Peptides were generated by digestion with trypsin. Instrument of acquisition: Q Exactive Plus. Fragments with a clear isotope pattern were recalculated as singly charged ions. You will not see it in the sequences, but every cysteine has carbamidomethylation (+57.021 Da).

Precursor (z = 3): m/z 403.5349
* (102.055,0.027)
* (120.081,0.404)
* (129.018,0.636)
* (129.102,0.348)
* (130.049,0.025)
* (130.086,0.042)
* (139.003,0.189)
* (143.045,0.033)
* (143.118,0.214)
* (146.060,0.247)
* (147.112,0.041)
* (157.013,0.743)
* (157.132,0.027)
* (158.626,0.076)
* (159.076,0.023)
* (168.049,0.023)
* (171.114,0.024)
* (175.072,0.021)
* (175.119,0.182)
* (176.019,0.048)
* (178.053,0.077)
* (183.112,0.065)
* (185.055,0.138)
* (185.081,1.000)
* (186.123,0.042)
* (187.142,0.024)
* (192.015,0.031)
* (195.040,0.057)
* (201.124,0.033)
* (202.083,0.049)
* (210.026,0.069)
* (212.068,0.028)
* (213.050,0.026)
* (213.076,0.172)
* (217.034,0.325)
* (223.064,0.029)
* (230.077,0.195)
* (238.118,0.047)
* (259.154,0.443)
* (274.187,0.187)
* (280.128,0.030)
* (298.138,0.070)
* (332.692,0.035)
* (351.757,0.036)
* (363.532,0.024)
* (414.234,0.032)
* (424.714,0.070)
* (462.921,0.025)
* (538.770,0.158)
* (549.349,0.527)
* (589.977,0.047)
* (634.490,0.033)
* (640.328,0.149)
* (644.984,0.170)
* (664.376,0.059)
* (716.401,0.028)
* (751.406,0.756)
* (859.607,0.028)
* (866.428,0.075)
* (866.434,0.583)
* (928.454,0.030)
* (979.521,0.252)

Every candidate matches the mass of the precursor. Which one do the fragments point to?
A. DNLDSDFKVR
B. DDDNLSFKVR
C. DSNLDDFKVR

A, sequence DNLDSDFKVR.

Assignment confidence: 99%
Matched peaks:
Imm-F: 120.081
y1: 175.119
a2: 202.083
b2-H2O: 212.068
b2-NH3: 213.050
b2: 230.077
y2: 274.187
y5^2+: 332.692
y7-H2O^2+: 424.714
y9-NH3^2+: 538.770
y4: 549.349
y5: 664.376
y6: 751.406
y7: 866.434
y8: 979.521